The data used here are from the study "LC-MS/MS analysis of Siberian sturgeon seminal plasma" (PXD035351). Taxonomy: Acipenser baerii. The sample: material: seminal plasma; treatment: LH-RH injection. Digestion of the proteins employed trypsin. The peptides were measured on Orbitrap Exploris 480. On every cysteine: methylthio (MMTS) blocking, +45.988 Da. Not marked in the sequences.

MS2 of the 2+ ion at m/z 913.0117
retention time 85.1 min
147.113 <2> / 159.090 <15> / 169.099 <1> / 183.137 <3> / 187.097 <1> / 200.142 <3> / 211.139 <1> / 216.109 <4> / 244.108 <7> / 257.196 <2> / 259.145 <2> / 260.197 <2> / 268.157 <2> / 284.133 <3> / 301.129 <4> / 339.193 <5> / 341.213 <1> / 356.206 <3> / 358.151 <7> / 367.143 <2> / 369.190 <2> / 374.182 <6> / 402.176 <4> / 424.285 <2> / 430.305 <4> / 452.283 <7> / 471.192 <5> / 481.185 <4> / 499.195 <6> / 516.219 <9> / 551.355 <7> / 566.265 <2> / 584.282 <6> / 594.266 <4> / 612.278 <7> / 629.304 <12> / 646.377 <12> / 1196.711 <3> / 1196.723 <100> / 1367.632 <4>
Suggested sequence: SAGWNIPIGALVSEGILK
Reliability: fairly high
Mods: none; Molecular formula: C84H137N21O24; Matched intensity: 77%; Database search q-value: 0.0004
Fragment ions: {"y1": 147.113, "W immonium": 159.090, "int. GW": 244.108, "y2": 260.197, "int. WN": 301.129, "int. GWN": 358.151, "a4": 374.182, "b4": 402.176, "y4": 430.305, "int. PIGAL": 452.283, "b5-NH3": 499.195, "b5": 516.219, "int. PIGALV": 551.355, "b6-NH3": 612.278, "b6": 629.304, "y6": 646.377, "y12": 1196.723}